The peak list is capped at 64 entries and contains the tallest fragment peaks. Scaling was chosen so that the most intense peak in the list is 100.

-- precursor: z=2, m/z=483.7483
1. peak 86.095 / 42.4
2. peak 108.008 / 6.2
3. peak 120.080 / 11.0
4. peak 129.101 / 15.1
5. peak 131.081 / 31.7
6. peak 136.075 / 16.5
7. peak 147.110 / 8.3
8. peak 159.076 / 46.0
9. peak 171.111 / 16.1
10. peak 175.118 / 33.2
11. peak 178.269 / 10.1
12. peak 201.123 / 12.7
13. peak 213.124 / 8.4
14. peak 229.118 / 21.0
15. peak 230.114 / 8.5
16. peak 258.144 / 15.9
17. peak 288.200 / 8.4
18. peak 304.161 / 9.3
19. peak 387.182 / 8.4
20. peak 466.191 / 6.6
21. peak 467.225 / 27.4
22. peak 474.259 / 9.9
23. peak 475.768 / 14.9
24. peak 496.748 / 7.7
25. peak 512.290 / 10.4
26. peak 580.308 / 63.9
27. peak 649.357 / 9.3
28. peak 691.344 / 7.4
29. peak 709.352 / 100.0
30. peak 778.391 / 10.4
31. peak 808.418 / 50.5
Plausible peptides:
#1 SAVEIYER: high
Mods: none
Calculated monoisotopic mass: 965.4818 Da
Peak labels:
- imm. L/I, 86.095
- a(2)+, 131.081
- imm. Y, 136.075
- b(2)+, 159.076
- int. AV, 171.111
- y(1)+, 175.118
- int. VE-CO, 201.123
- int. VE, 229.118
- b(3)+, 258.144
- y(2)+, 304.161
- b(4)+, 387.182
- y(3)+, 467.225
- y(4)+, 580.308
- y(5)-H2O+, 691.344
- y(5)+, 709.352
- y(6)+, 808.418

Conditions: Sample conditions: organism: Saccharomyces cerevisiae. Digestion enzyme: trypsin. Fragmented using HCD.